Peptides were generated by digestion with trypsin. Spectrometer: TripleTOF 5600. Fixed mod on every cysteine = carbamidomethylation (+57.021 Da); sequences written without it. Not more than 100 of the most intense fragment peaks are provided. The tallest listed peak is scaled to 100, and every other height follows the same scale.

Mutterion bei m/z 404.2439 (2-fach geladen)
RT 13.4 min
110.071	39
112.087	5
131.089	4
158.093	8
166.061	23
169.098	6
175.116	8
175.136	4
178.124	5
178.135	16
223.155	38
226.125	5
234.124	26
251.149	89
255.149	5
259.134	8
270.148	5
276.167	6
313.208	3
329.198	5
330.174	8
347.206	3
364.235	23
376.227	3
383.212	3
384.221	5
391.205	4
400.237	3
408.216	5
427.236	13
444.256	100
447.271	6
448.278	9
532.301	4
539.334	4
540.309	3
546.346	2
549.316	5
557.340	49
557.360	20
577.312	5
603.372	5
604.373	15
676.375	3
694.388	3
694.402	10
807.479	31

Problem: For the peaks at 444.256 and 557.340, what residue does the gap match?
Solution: The observed gap, 113.084, agrees with the residue mass of leucine or isoleucine (L/I), 113.084.

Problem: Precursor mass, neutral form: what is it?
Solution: The calculation (m/z − 1.00728) × 2 returns 806.473 Da.

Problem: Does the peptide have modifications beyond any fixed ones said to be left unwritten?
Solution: No, nothing to report.

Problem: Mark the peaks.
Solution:
m/z 175.116: y1 +R
m/z 276.167: y2 +T
m/z 347.206: y3 +A
m/z 444.256: y4 +P
m/z 557.340: y5 +I
m/z 694.402: y6 +H
m/z 251.149: b2 +IH
m/z 364.235: b3 +I
m/z 158.093: y1-17
m/z 259.134: y2-17
m/z 329.198: y3-18
m/z 330.174: y3-17
m/z 427.236: y4-17
m/z 539.334: y5-18
m/z 540.309: y5-17
m/z 676.375: y6-18
m/z 223.155: a2
m/z 807.479: parent
m/z 169.098: internal PA
m/z 270.148: internal PAT
m/z 110.071: imm. H
m/z 112.087: imm. R-17

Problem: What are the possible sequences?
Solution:
* IHIPATR [high]

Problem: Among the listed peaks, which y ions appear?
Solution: y1, y2, y3, y4, y5 and y6.